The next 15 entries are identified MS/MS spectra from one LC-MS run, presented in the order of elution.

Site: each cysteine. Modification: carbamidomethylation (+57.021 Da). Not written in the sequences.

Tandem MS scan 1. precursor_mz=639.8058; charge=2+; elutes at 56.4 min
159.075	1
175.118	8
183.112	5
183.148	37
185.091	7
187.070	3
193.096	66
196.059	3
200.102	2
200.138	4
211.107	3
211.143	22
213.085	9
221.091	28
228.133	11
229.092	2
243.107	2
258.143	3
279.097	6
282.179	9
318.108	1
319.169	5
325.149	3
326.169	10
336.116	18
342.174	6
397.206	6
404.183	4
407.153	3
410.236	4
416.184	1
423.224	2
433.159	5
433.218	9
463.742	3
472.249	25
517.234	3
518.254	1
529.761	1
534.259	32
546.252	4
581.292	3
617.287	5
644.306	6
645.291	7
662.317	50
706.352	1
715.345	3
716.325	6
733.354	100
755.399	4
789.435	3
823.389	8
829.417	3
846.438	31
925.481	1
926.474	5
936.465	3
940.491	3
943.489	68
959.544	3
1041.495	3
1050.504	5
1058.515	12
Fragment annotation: 175.118 y(1) +R, 319.169 y(3) +GS, 534.259 y(5) +TN, 662.317 y(6) +Q, 733.354 y(7) +A, 846.438 y(8) +L, 943.489 y(9) +P, 472.249 y(9)^2+, 1058.515 y(10) +D, 529.761 y(10)^2+, 221.091 b(2) +GY, 336.116 b(3) +D, 546.252 b(5) +PL, 617.287 b(6) +A, 416.184 y(4)-17, 517.234 y(5)-17, 644.306 y(6)-18, 645.291 y(6)-17, 715.345 y(7)-18, 716.325 y(7)-17, 829.417 y(8)-17, 925.481 y(9)-18, 1041.495 y(10)-17, 318.108 b(3)-18, 193.096 a(2), 518.254 a(5), 183.148 internal-PL-28, 185.091 internal-DP-28, 200.102 internal-AQ, 211.143 internal-PL, 213.085 internal-DP, 279.097 internal-YD, 282.179 internal-PLA, 326.169 internal-DPL, 397.206 internal-DPLA, 410.236 internal-PLAQ
Ranking:
  GYDPLAQTNGSR, probability 0.99
Modifications: none | Molecular formula: C53H83N17O20 | Cleavages seen: 8 of 11 | Measured neutral mass: 1277.597 Da

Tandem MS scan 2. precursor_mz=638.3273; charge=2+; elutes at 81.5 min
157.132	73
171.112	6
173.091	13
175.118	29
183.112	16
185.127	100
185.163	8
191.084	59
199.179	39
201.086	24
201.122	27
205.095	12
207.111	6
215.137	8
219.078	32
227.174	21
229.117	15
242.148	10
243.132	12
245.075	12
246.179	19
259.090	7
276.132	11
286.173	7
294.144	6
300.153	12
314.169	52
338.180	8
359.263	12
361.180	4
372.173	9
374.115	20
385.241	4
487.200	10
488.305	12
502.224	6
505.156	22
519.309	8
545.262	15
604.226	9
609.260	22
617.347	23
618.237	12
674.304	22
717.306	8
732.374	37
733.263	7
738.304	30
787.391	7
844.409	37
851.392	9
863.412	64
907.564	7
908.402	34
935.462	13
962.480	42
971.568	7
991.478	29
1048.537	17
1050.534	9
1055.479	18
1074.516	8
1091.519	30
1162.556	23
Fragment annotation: 246.179 y(2) +VK, 359.263 y(3) +I, 488.305 y(4) +E, 617.347 y(5) +E, 732.374 y(6) +D, 863.412 y(7) +M, 962.480 y(8) +V, 1091.519 y(9) +E, 1162.556 y(10) +A, 185.127 b(2) +LA, 314.169 b(3) +E, 157.132 a(2), 286.173 a(3), 300.153 internal-AEV, 372.173 internal-EEI, 374.115 internal-DEE, 487.200 internal-DEEI, 505.156 internal-MDEE
Ranking:
  LAEVMDEEIVK, probability 0.99
Modifications: none | Molecular formula: C55H94N12O20S | Cleavages seen: 9 of 10 | Measured neutral mass: 1274.640 Da

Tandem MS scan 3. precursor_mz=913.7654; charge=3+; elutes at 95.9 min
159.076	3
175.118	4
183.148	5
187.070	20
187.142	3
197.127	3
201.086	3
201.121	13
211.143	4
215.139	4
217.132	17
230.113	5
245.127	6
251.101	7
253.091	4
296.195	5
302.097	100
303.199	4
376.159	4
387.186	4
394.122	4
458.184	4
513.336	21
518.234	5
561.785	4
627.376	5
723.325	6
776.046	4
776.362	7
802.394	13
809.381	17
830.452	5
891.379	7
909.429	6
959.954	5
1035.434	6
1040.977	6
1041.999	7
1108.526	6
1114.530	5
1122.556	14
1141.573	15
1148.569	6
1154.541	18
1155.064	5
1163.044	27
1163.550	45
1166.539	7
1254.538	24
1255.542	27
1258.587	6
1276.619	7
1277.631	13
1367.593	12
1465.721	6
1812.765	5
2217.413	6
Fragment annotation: 303.199 y(3) +GVK, 513.336 y(5) +PL, 627.376 y(6) +N, 1122.556 y(10), 561.785 y(10)^2+, 1465.721 y(14), 1040.977 y(19)^2+, 1114.530 y(20)^2+ +F, 1163.044 y(21)^2+ +P, 187.070 b(2) +AD, 302.097 b(3) +D, 1154.541 y(21)-17^2+, 159.076 a(2), 723.325 internal-PFYTVD, 1163.550 y(21)^2+ iso1
Ranking:
  ADDLPFYTVDHANGTPCTHNPLGVK, probability 0.90
Modifications: only the fixed ones | Molecular formula: C120H179N33O39S | Cleavages seen: 10 of 24 | Measured neutral mass: 2738.274 Da

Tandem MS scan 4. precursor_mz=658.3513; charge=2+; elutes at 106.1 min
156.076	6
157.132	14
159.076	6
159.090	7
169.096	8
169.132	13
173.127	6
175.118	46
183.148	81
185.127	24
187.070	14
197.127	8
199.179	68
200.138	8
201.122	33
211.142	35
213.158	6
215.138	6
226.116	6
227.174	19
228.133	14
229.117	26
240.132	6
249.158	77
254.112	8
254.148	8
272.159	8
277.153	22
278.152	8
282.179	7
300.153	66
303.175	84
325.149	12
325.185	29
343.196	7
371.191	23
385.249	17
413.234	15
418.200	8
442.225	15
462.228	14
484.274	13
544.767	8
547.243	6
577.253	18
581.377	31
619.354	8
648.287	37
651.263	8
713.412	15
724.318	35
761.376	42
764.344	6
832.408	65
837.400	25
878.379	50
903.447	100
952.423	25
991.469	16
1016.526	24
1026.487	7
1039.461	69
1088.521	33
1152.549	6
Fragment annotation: 175.118 y(1) +R, 303.175 y(2) +Q, 418.200 y(3) +D, 547.243 y(4) +E, 648.287 y(5) +T, 761.376 y(6) +L, 832.408 y(7) +A, 903.447 y(8) +A, 1016.526 y(9) +I, 187.070 b(2) +AD, 300.153 b(3) +I, 413.234 b(4) +I, 484.274 b(5) +A, 159.076 a(2), 272.159 a(3)
Ranking:
  ADIIAALTEDQR, probability 0.90
Modifications: none | Molecular formula: C55H94N16O21 | Cleavages seen: 10 of 11 | Measured neutral mass: 1314.688 Da

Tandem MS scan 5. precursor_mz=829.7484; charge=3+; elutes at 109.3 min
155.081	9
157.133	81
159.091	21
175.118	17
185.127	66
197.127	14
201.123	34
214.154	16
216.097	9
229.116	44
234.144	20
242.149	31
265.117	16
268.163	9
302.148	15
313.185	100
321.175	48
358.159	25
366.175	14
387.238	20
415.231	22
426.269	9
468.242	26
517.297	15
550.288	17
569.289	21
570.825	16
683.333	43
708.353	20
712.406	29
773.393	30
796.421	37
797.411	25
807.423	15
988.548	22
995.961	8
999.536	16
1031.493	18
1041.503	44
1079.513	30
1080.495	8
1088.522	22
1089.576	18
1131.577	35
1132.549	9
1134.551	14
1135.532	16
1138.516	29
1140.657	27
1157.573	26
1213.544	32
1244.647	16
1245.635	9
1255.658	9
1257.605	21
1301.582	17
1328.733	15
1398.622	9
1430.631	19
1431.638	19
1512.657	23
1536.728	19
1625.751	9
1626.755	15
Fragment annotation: 234.144 y(2) +SK, 321.175 y(3) +S, 468.242 y(4) +F, 569.289 y(5) +T, 683.333 y(6) +N, 796.421 y(7) +L, 1041.503 y(10) +GGM, 1213.544 y(12) +GD, 1398.622 y(14) +GQ, 1512.657 y(15) +N, 1625.751 y(16) +L, 995.961 y(19)^2+ +VEH, 185.127 b(2) +AL, 313.185 b(3) +Q, 426.269 b(4) +L, 1138.516 y(11)-18, 1079.513 y(21)-17^2+, 157.133 a(2), 201.123 internal-VE-28, 214.154 internal-LQ-28, 216.097 internal-NT, 229.116 internal-VE, 242.149 internal-LQ, 366.175 internal-VEH, 1626.755 y(16) iso1
Ranking:
  ALQLAVEHLNGQGDGGMLNTFSSK, probability 0.99
Modifications: none | Molecular formula: C106H171N31O36S | Cleavages seen: 15 of 23 | Measured neutral mass: 2486.223 Da

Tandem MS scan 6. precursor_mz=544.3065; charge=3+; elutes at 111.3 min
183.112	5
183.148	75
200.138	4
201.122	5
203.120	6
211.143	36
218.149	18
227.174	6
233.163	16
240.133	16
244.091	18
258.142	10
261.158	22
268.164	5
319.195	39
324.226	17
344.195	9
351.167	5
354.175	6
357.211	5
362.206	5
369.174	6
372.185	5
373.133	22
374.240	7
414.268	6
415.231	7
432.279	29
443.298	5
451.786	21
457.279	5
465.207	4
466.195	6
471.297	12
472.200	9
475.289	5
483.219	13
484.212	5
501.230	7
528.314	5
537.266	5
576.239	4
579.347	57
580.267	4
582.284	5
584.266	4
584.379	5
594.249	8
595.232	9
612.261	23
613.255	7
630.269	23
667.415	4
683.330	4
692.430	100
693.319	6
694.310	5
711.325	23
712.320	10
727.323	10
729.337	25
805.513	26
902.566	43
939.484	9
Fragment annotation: 218.149 y(2) +AK, 319.195 y(3) +T, 432.279 y(4) +L, 579.347 y(5) +F, 692.430 y(6) +I, 805.513 y(7) +I, 902.566 y(8) +P, 451.786 y(8)^2+, 258.142 b(2) +EK, 372.185 b(3) +N, 501.230 b(4) +E, 630.269 b(5) +E, 729.337 b(6) +V, 200.138 y(2)-18, 201.122 y(2)-17, 414.268 y(4)-18, 240.133 b(2)-18, 354.175 b(3)-18, 483.219 b(4)-18, 612.261 b(5)-18, 711.325 b(6)-18, 344.195 a(3), 183.148 internal-PI-28, 211.143 internal-PI, 227.174 internal-II, 233.163 internal-IF-28, 244.091 internal-NE, 261.158 internal-IF, 324.226 internal-PII, 362.206 internal-FLT, 373.133 internal-NEE, 374.240 internal-IIF, 471.297 internal-PIIF, 472.200 internal-NEEV, 475.289 internal-IFLT, 584.379 internal-PIIFL
Ranking:
  EKNEEVPIIFLTAK, probability 0.99
Modifications: none | Molecular formula: C75H123N17O23 | Cleavages seen: 11 of 13 | Measured neutral mass: 1629.898 Da

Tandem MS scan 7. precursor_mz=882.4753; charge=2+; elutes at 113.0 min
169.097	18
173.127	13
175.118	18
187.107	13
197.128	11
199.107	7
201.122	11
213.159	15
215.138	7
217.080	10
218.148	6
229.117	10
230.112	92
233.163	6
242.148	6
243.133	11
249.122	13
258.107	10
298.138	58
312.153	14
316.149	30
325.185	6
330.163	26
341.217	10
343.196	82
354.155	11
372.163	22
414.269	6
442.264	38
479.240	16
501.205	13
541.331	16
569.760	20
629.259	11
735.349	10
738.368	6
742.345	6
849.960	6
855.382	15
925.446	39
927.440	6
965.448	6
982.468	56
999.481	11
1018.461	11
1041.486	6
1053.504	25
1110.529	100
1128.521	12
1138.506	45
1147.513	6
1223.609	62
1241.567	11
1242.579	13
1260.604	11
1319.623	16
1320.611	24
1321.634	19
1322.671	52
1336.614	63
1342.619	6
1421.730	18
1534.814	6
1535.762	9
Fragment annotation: 175.118 y(1) +R, 925.446 y(9), 982.468 y(10) +G, 1053.504 y(11) +A, 1110.529 y(12) +G, 1223.609 y(13) +L, 1322.671 y(14) +V, 1534.814 y(16) +LV, 230.112 b(2) +TQ, 343.196 b(3) +L, 442.264 b(4) +V, 541.331 b(5) +V, 965.448 y(10)-17, 325.185 b(3)-18, 414.269 a(4), 213.159 internal-LV, 242.148 internal-QL, 341.217 internal-QLV
Ranking:
  TQLVVLGAGPGGYSAAFR, probability 0.99
Modifications: none | Molecular formula: C80H126N22O23 | Cleavages seen: 9 of 17 | Measured neutral mass: 1762.936 Da

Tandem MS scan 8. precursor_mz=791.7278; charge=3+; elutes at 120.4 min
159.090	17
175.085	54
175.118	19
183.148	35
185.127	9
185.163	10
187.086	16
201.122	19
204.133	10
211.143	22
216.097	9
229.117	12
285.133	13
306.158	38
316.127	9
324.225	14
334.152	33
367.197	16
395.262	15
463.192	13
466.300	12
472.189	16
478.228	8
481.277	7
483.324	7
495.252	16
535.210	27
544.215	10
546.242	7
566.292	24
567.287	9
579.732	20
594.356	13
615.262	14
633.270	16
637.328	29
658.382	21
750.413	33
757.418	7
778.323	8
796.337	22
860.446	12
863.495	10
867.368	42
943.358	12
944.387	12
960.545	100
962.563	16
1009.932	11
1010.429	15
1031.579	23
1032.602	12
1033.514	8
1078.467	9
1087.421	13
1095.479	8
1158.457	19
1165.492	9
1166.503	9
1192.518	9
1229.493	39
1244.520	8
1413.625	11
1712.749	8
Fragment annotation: 204.133 y(2) +GK, 367.197 y(3) +Y, 495.252 y(4) +Q, 566.292 y(5) +A, 637.328 y(6) +A, 750.413 y(7) +L, 863.495 y(8) +I, 960.545 y(9) +P, 1031.579 y(10) +A, 285.133 b(2) +HF, 546.242 b(4) +FN, 633.270 b(5) +S, 796.337 b(6) +Y, 943.358 b(7) +M[+15.9949], 472.189 b(7)^2+, 1087.421 b(9) +SG, 544.215 b(9)^2+, 1158.457 b(10) +A, 579.732 b(10)^2+, 1229.493 b(11) +A, 1413.625 b(13) +LA, 478.228 y(4)-17, 778.323 b(6)-18, 535.210 b(9)-18^2+, 1165.492 b(11)-64, 183.148 internal-PI-28, 185.127 internal-AL, 211.143 internal-PI, 216.097 internal-SGA, 324.225 internal-PIL, 395.262 internal-LAPI, 466.300 internal-PILAA, 594.356 internal-PILAAQ, 1166.503 b(11)-64 iso1
Ranking:
  HFFNSYM[+15.9949]SGAALAPILAAQYGK, probability 0.99
Modifications: oxidation on M7 | Molecular formula: C110H161N27O30S | Cleavages seen: 17 of 21 | Measured neutral mass: 2372.162 Da

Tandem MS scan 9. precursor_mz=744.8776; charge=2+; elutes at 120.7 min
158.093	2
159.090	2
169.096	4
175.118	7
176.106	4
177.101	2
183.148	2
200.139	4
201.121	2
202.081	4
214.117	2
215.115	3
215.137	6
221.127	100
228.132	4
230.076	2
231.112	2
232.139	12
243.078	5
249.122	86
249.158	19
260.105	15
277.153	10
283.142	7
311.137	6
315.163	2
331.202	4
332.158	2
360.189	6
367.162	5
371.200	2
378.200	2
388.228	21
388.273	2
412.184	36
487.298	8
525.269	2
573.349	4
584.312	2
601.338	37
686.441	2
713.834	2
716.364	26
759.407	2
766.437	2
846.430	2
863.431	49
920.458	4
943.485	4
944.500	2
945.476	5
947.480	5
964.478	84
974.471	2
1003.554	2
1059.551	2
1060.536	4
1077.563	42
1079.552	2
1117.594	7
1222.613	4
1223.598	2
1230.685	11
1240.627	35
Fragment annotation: 175.118 y(1) +R, 232.139 y(2) +G, 388.228 y(4) +GV, 487.298 y(5) +V, 601.338 y(6) +N, 716.364 y(7) +D, 863.431 y(8) +F, 964.478 y(9) +T, 1077.563 y(10) +L, 1240.627 y(11) +Y, 249.122 b(2) +TF, 412.184 b(3) +Y, 525.269 b(4) +L, 158.093 y(1)-17, 215.115 y(2)-17, 371.200 y(4)-17, 584.312 y(6)-17, 1059.551 y(10)-18, 1060.536 y(10)-17, 1222.613 y(11)-18, 1223.598 y(11)-17, 231.112 b(2)-18, 221.127 a(2), 202.081 internal-DN-28, 214.117 internal-NV, 215.137 internal-LT, 230.076 internal-DN, 249.158 internal-YL-28, 277.153 internal-YL, 283.142 internal-FY-28, 311.137 internal-FY, 360.189 internal-YLT-18, 378.200 internal-YLT
Ranking:
  TFYLTFDNVGVGR, probability 0.99
Modifications: none | Molecular formula: C69H101N17O20 | Cleavages seen: 10 of 12 | Measured neutral mass: 1487.741 Da

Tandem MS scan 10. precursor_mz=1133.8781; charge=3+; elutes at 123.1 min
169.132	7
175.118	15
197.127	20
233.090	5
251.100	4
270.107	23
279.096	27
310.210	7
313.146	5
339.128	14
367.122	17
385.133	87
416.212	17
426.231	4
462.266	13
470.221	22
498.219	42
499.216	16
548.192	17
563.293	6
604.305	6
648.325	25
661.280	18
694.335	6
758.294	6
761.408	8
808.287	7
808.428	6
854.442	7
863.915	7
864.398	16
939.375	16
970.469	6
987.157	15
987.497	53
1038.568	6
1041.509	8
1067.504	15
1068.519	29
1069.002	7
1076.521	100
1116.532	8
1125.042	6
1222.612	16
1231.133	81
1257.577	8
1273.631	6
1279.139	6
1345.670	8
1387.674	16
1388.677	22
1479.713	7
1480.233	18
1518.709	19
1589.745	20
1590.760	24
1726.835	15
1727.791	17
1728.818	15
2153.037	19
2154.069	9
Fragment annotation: 175.118 y(1) +R, 462.266 y(4) +SSI, 648.325 y(6) +GE, 761.408 y(7) +I, 987.497 y(9) +PE, 1273.631 y(12) +GTQ, 1387.674 y(13) +N, 694.335 y(13)^2+, 1518.709 y(14) +M, 1589.745 y(15) +A, 1726.835 y(16) +H, 863.915 y(16)^2+, 1076.521 y(21)^2+, 1231.133 y(24)^2+ +PVI, 1479.713 y(29)^2+, 279.096 b(2) +YD, 939.375 b(8), 970.469 y(9)-17, 1067.504 y(21)-18^2+, 1222.612 y(24)-17^2+, 1279.139 y(25)-17^2+, 808.287 b(7)-18, 251.100 a(2), 169.132 internal-PV-28, 197.127 internal-PV, 270.107 internal-PGD, 310.210 internal-IPV, 313.146 internal-PGSA, 385.133 internal-PGDD, 426.231 internal-PGSAL, 498.219 internal-PGDDI, 563.293 internal-PGSALH, 1388.677 y(13) iso1, 1590.760 y(15) iso1
Ranking:
  YDYPGDDIPVIPGSALHAMNGTQPEIGESSIR, probability 0.90
Modifications: none | Molecular formula: C148H227N39O51S | Cleavages seen: 14 of 31 | Measured neutral mass: 3398.612 Da

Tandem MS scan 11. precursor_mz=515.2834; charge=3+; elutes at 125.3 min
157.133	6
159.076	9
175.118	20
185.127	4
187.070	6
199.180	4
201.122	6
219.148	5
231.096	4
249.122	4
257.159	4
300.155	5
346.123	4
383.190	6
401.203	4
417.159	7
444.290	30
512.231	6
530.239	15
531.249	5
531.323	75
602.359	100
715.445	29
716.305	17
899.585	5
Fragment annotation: 175.118 y(1) +R, 444.290 y(4) +GLV, 531.323 y(5) +S, 602.359 y(6) +A, 715.445 y(7) +I, 187.070 b(2) +AD, 300.155 b(3) +I, 401.203 b(4) +T, 530.239 b(5) +E, 716.305 b(7) +DA, 257.159 y(2)-17, 383.190 b(4)-18, 512.231 b(5)-18, 159.076 a(2), 157.133 internal-AL-28, 185.127 internal-AL, 231.096 internal-TE, 346.123 internal-TED, 417.159 internal-TEDA
Ranking:
  ADITEDALIASGLVR, probability 0.99
Modifications: none | Molecular formula: C66H114N18O24 | Cleavages seen: 10 of 14 | Measured neutral mass: 1542.828 Da

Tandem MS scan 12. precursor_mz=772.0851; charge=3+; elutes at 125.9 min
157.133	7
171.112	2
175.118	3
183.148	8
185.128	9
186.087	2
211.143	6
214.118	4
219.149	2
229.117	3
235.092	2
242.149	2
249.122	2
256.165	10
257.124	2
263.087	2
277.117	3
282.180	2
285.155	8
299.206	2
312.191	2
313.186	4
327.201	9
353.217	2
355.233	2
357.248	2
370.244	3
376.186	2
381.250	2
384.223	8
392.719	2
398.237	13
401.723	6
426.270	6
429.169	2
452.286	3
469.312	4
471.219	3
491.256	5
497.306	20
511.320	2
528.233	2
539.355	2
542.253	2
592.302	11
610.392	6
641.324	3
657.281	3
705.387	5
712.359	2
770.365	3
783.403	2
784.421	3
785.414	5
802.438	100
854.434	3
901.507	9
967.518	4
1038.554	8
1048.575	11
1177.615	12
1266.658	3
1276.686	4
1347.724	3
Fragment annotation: 175.118 y(1) +R, 491.256 y(4) +SQT, 592.302 y(5) +T, 705.387 y(6) +L, 802.438 y(7) +P, 401.723 y(7)^2+, 901.507 y(8) +V, 1048.575 y(9) +F, 1177.615 y(10) +E, 1276.686 y(11) +V, 1347.724 y(12) +A, 185.128 b(2) +AI, 256.165 b(3) +A, 327.201 b(4) +A, 398.237 b(5) +A, 497.306 b(6) +V, 610.392 b(7) +L, 967.518 b(11), 1038.554 b(12) +A, 1266.658 b(14) +VE, 784.421 y(7)-18, 785.414 y(7)-17, 392.719 y(7)-18^2+, 157.133 a(2), 299.206 a(4), 370.244 a(5), 469.312 a(6), 171.112 internal-AV, 183.148 internal-PL-28, 186.087 internal-GQ, 211.143 internal-PL, 214.118 internal-AAA, 229.117 internal-VE, 242.149 internal-AAV, 249.122 internal-EF-28, 257.124 internal-GQA, 277.117 internal-EF, 312.191 internal-PLT, 313.186 internal-AAAV, 355.233 internal-AAVL, 376.186 internal-VEF
Ranking:
  AIAAAVLGDGQAVEFVPLTSQTR, probability 0.99
Modifications: none | Molecular formula: C102H168N28O33 | Cleavages seen: 16 of 22 | Measured neutral mass: 2313.233 Da

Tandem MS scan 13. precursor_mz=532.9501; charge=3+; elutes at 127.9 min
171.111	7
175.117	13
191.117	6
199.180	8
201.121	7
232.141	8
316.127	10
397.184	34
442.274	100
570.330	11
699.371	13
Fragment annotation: 175.117 y(1) +R, 232.141 y(2) +G, 442.274 y(4) +PL, 570.330 y(5) +Q, 699.371 y(6) +E, 316.127 b(2) +EW, 397.184 b(3)-18, 171.111 internal-LG
Ranking:
  EWVLIDAAEQPLGR, probability 0.90
Modifications: none | Molecular formula: C72H113N19O22 | Cleavages seen: 6 of 13 | Measured neutral mass: 1595.828 Da

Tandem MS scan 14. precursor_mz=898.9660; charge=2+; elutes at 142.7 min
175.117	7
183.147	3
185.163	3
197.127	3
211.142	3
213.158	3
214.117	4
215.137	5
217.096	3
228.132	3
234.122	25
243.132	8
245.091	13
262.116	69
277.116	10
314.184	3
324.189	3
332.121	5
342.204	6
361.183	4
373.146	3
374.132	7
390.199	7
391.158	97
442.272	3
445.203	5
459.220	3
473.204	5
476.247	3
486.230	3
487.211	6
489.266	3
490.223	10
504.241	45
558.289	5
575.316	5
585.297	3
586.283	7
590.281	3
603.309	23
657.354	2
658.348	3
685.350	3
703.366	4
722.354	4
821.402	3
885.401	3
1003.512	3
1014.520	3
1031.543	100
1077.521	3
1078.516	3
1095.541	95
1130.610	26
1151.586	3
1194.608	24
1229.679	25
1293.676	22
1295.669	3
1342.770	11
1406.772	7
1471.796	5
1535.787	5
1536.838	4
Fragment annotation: 175.117 y(1) +R, 885.401 y(7), 1095.541 y(9) +PL, 1194.608 y(10) +V, 1293.676 y(11) +V, 1535.787 y(13) +EI, 262.116 b(2) +NF, 391.158 b(3) +E, 504.241 b(4) +I, 603.309 b(5) +V, 442.272 y(4)-64, 658.348 y(6)-64, 1031.543 y(9)-64, 1077.521 y(9)-18, 1078.516 y(9)-17, 1130.610 y(10)-64, 1229.679 y(11)-64, 1342.770 y(12)-64, 1471.796 y(13)-64, 245.091 b(2)-17, 373.146 b(3)-18, 374.132 b(3)-17, 486.230 b(4)-18, 487.211 b(4)-17, 585.297 b(5)-18, 586.283 b(5)-17, 685.350 b(6)-17, 234.122 a(2), 476.247 a(4), 575.316 a(5), 183.147 internal-PL-28, 185.163 internal-IV-28, 197.127 internal-VP, 211.142 internal-PL, 213.158 internal-IV, 215.137 internal-EI-28, 243.132 internal-EI, 277.116 internal-FE, 390.199 internal-FEI, 489.266 internal-FEIV, 590.281 internal-PLYSE
Ranking:
  NFEIVVPLYSELM[+15.9949]AR, probability 0.99
Modifications: oxidation on M13 | Molecular formula: C82H129N19O24S | Cleavages seen: 7 of 14 | Measured neutral mass: 1795.917 Da

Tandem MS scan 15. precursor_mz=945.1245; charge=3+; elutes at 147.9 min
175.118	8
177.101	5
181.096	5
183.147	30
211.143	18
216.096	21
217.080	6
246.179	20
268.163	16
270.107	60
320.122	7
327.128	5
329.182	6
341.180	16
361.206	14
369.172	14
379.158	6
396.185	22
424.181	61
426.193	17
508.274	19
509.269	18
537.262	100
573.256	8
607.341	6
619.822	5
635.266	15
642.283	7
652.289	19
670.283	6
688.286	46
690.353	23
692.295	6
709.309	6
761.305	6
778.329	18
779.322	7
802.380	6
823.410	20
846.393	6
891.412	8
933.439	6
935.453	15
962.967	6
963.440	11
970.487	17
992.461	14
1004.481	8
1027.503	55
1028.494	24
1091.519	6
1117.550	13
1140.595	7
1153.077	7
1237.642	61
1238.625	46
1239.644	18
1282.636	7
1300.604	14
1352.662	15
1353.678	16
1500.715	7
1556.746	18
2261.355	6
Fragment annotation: 246.179 y(2) +VK, 361.206 y(3) +D, 508.274 y(4) +F, 607.341 y(5) +V, 823.410 y(7) +SE, 970.487 y(8) +F, 1027.503 y(9) +G, 1140.595 y(10) +L, 1237.642 y(11) +P, 1352.662 y(12) +D, 1556.746 y(14) +GF, 962.967 y(18)^2+, 1091.519 y(21)^2+ +GSL, 424.181 b(4), 537.262 b(5) +L, 652.289 b(6) +D, 709.309 b(7) +G, 635.266 b(6)-17, 778.329 b(8)-18, 779.322 b(8)-17, 891.412 b(9)-18, 181.096 a(2), 396.185 a(4), 509.269 a(5), 183.147 internal-LP-28, 211.143 internal-LP, 216.096 internal-TN, 217.080 internal-SE, 268.163 internal-LPG, 270.107 internal-PGD, 320.122 internal-GFD, 329.182 internal-TNL, 369.172 internal-PGDV, 426.193 internal-PGDVG
Ranking:
  [-17.0265]-QPTNLDGSLPGDVGFDPLGFSEVFDVK, probability 0.99
Modifications: cyclisation to pyroglutamate on the N-terminus | Molecular formula: C129H189N29O43 | Cleavages seen: 16 of 26 | Measured neutral mass: 2832.352 Da

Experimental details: The protein sample was treated with trypsin for digestion. Data acquired on Q Exactive.